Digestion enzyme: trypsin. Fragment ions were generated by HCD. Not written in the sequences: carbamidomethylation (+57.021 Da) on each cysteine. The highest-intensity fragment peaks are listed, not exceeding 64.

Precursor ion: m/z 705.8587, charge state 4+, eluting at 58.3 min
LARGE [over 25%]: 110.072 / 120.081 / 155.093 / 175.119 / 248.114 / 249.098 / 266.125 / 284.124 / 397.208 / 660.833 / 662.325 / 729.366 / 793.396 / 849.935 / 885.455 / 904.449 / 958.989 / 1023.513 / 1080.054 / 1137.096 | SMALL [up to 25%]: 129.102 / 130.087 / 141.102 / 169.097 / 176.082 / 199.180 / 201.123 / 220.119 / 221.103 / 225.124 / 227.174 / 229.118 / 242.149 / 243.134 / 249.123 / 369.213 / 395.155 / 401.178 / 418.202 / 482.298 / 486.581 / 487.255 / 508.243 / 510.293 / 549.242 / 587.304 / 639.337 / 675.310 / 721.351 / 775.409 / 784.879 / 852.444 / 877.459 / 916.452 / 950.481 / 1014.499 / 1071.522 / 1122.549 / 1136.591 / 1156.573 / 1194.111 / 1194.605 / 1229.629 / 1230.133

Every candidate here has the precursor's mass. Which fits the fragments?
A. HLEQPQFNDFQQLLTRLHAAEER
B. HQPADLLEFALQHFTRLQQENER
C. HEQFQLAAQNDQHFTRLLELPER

Candidate B. Ion types: b and y; matched: 3 for A, 24 for B and 1 for C.

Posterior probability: 99%
Ions assigned: 110.072: imm(H), 120.081: imm(F), 141.102: internal PA-CO, 169.097: internal PA, 175.119: y1, 199.180: internal LL-CO, 201.123: internal DL-CO, 225.124: internal LE-H2O, 227.174: internal LL, 229.118: internal DL, 242.149: internal LQ, 243.134: internal LE, 248.114: b2-H2O, 249.098: b2-NH3, 249.123: internal FT, 266.125: b2, 284.124: internal PAD, 397.208: internal PADL, 401.178: y3-NH3, 418.202: y3, 486.581: y11^3, 510.293: internal PADLL, 549.242: b5, 587.304: y9^2, 639.337: internal PADLLE, 660.833: y10^2, 662.325: b6, 675.310: y5, 729.366: y11^2, 775.409: b7, 784.879: y12-NH3^2, 793.396: y12^2, 849.935: y13^2, 852.444: y21^3, 885.455: y14^2, 904.449: b8, 916.452: y7, 950.481: y15-NH3^2, 958.989: y15^2, 1014.499: y16-H2O^2, 1023.513: y16^2, 1080.054: y17^2, 1122.549: b10, 1136.591: y18^2, 1137.096: y18^2 iso1, 1156.573: y9-NH3, 1194.111: y19^2, 1194.605: y19^2 iso1, 1229.629: y20^2